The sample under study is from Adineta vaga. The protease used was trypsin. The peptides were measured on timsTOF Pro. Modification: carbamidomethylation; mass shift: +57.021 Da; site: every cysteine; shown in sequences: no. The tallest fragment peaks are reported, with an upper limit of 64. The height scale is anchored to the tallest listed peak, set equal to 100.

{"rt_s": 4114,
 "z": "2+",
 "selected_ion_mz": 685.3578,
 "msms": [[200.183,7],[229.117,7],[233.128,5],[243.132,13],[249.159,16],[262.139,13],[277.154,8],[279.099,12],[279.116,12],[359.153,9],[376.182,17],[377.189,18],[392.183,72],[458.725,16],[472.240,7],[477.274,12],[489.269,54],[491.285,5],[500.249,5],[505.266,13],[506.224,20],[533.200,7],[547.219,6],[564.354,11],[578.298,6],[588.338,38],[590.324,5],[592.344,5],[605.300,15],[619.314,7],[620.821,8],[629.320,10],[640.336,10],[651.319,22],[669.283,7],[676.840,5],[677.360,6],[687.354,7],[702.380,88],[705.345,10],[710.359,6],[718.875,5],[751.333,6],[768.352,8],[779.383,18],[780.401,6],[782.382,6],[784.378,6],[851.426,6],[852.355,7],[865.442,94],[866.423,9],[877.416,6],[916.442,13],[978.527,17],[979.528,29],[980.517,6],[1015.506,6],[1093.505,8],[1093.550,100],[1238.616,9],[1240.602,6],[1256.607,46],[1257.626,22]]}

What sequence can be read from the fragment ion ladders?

The 2+ precursor at m/z 685.3578 corresponds to a neutral mass of 1368.701 Da.

Series: y; read from: C-terminus; start: water plus a proton (19.018):
y2 262.139: +243.121 = a gap (could be D + K, or R + S, in either order)
y3 376.182: +114.043 = N
y4 489.269: +113.087 = L/I
y5 588.338: +99.069 = V
y6 702.380: +114.042 = N
y7 865.442: +163.062 = Y
y8 978.527: +113.085 = L/I
y9 1093.550: +115.023 = D
y10 1256.607: +163.057 = Y
Interval from the last y ion to the full peptide (MH+): 113.10 = L/I

b series, read from the N-terminus, starting from a proton (1.007):
b2 277.154: +276.147 = a gap (could be L/I + Y, in either order)
b3 392.183: +115.029 = D
b4 505.266: +113.083 = L/I
b6 782.382: +277.116 = a gap (could be N + Y, in either order)

Combined: LYDLYNVLN[243.121 Da]. These steps give only the mass of each gap. Read L as L or I.

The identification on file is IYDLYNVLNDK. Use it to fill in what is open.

The gap of 243.121 is DK, calculated 243.122.
The whole peptide comes to 1368.693 Da, against 1368.701 measured.

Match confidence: very strong, 99%
Interpreted peaks: [(229.117, "internal DL"), (249.159, "a2"), (262.139, "y2"), (277.154, "b2"), (279.099, "internal YD"), (359.153, "y3-17"), (376.182, "y3"), (392.183, "b3"), (472.240, "y4-17"), (477.274, "a4"), (489.269, "y4"), (505.266, "b4"), (506.224, "internal DLYN"), (588.338, "y5"), (676.840, "parent-17^2"), (702.380, "y6"), (782.382, "b6"), (865.442, "y7"), (978.527, "y8"), (1093.550, "y9"), (1238.616, "y10-18"), (1256.607, "y10")]